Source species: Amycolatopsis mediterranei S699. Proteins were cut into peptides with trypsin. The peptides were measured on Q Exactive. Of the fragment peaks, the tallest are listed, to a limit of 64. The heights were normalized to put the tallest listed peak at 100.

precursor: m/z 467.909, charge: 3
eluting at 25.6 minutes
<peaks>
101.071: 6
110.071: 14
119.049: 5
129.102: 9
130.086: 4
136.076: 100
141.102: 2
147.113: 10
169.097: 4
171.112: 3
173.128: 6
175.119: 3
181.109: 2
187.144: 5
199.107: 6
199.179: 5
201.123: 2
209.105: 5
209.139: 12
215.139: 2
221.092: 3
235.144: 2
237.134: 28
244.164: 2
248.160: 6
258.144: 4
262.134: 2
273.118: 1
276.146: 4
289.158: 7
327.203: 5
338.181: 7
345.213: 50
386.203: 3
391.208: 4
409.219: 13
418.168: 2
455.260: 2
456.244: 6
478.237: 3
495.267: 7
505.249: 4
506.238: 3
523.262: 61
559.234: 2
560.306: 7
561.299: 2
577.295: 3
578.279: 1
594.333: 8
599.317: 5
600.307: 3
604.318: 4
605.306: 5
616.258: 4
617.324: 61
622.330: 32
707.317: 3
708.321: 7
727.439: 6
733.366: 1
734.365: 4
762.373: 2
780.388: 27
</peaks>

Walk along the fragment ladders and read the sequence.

Since the precursor at m/z 467.909 has charge 3+, its neutral mass is 1400.705 Da.

We read the y series from the C-terminus, starting from water plus a proton (19.018):
y1 147.113: +128.095 = K
y2 248.160: +101.047 = T
y3 345.213: +97.053 = P
y5 560.306: +215.093 = a gap (could be N + T, or Q + S, in either order)
y6 617.324: +57.018 = G
y7 780.388: +163.064 = Y
Remaining mass between the last y ion and MH+: 621.32 = a gap of unknown composition

The b series is read from the N-terminus and starts from a proton (1.007):
b2 237.134: +236.127 = a gap (could be H + V, in either order)
b3 338.181: +101.047 = T
b4 409.219: +71.038 = A
b5 523.262: +114.043 = N
b6 622.330: +99.068 = V

The steps fix (236.127 Da)TANVYG(215.093 Da)PTK, where a mass stands for residues that they leave open.

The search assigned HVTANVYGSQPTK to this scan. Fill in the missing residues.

236.127: HV, 236.127 by calculation
215.093: SQ, 215.091 by calculation
The peptide's calculated mass is 1400.705 Da.

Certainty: 0.99
Matched peaks:
101.071	immonium Q
110.071	immonium H
129.102	y1-H2O
130.086	y1-NH3
136.076	immonium Y
147.113	y1
171.112	int. PT-CO
173.128	int. VT-CO
199.107	int. PT
201.123	int. VT
209.139	a2
221.092	int. YG
237.134	b2
248.160	y2
262.134	b5²⁺
273.118	int. GSQ
327.203	y3-H2O
338.181	b3
345.213	y3
386.203	int. VTAN
391.208	b4-H2O
409.219	b4
455.260	y4-H2O
456.244	y4-NH3
495.267	a5
505.249	b5-H2O
506.238	b5-NH3
523.262	b5
560.306	y5
594.333	a6
599.317	y6-H2O
604.318	b6-H2O
605.306	b6-NH3
617.324	y6
622.330	b6
762.373	y7-H2O
780.388	y7